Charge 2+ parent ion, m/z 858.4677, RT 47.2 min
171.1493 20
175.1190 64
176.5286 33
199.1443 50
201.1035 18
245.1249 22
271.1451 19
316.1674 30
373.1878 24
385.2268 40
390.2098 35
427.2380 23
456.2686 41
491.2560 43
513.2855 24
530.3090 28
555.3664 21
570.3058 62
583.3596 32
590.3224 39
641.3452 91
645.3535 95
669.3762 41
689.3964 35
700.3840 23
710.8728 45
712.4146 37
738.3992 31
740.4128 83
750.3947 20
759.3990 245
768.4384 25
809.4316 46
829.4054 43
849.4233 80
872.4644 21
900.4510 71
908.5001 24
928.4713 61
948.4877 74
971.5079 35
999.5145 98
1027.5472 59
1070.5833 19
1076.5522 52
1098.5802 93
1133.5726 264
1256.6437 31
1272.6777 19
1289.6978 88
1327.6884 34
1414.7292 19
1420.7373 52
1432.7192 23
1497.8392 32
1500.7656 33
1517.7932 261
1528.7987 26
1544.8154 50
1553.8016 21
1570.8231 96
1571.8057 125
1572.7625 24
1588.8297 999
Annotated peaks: 175.1190 y1 +R, 390.2098 y4 +GAS, 491.2560 y5 +T, 590.3224 y6 +V, 689.3964 y7 +V, 849.4233 y8 +C[Carbamidomethyl], 948.4877 y9 +V, 1076.5522 y10 +Q, 1133.5726 y11 +G, 1289.6978 y12 +K[Dimethyl], 645.3535 y12^2+, 1420.7373 y13 +M, 710.8728 y13^2+, 1517.7932 y14 +P, 759.3990 y14^2+, 1588.8297 y15 +A, 199.1443 b2 +[Dimethyl]-VA, 427.2380 b4 +PM, 583.3596 b5 +K[Dimethyl], 768.4384 b7 +GQ, 1027.5472 b9 +VC[Carbamidomethyl], 245.1249 y2-NH3, 1272.6777 y12-NH3, 1500.7656 y14-NH3, 750.3947 y14-H2O^2+, 1570.8231 y15-H2O, 1571.8057 y15-NH3, 171.1493 a2, 555.3664 a5, 385.2268 int(PMK[Dimethyl]), 570.3058 int(PMK[Dimethyl]GQ), 669.3762 int(PMK[Dimethyl]GQV)
Interpretation: [Dimethyl]-VAPMK[Dimethyl]GQVC[Carbamidomethyl]VVTGASR (prob. 0.90)
Mods: dimethylation on the N-terminus, dimethylation on K5 and carbamidomethylation on C9
Molecular formula: C73H130N22O21S2
Theoretical neutral mass: 1714.9222 Da
Share of listed intensity explained: 72%
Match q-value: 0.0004
Protein: Dehydrogenase/reductase SDR family member 1 (Dhrs1, Q99L04)
Location: 2-17
Organism: Mus musculus
Precursor neutral mass: 1714.921 Da
Residues whose order the peaks leave open: G13-S15

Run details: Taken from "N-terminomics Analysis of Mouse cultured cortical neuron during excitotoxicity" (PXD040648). The sample analysed here came from Mus musculus. Sample conditions: strain: C57BL/6; material: primary cortical neurons (embryonic, 7 days in vitro); medium: neurobasal medium with B27; extract: N-terminal peptide enrichment (TAILS); fraction: fraction 2. Proteins were subjected to digestion with trypsin. Instrument used: LTQ Orbitrap. Fragmentation used: HCD.